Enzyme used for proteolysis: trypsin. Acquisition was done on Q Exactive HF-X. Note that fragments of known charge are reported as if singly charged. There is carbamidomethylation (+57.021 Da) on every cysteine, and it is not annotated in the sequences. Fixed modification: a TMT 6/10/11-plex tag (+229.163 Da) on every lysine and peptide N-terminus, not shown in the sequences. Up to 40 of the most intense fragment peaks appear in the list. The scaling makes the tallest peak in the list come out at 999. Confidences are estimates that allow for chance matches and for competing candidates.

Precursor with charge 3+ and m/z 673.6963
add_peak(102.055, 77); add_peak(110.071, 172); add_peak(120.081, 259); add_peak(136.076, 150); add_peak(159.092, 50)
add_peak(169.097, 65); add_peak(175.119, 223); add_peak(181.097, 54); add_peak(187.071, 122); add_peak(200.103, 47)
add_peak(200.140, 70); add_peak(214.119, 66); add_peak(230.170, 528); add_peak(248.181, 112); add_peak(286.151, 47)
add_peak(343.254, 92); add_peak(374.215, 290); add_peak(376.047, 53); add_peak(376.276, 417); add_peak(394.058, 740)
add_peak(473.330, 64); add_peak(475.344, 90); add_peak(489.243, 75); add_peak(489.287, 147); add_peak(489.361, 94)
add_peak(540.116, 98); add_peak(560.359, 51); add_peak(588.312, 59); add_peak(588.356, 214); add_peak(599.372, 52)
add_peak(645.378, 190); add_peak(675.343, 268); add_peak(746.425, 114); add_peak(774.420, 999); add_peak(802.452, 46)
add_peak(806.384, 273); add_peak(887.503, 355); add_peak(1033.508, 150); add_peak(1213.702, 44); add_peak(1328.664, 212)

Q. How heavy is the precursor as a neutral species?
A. 2018.067 Da, where the mass equals 3 times (m/z − 1.00728).

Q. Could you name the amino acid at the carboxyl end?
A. Arginine, i.e. R.

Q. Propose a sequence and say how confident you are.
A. ASTVGEIVNLMSVDAQR
Confidence: 0.99
Could also be: nothing close

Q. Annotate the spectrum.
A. 175.119 (y1), 374.215 (y3), 489.243 (y4), 588.312 (y5), 675.343 (y6), 806.384 (y7), 1033.508 (y9), 489.287 (b3), 588.356 (b4), 645.378 (b5), 774.420 (b6), 887.503 (b7), 1213.702 (b10), 286.151 (y2-NH3), 560.359 (a4), 746.425 (a6), 187.071 (int(GE)), 200.103 (int(AQ)), 214.119 (int(VN)), 102.055 (imm(E)), 230.170 (cleaved tag)

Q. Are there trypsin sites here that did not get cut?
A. None present.

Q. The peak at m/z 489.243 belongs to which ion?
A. The peak at m/z 489.243 belongs to y4, i.e. the last 4 residues (DAQR), charge 1+.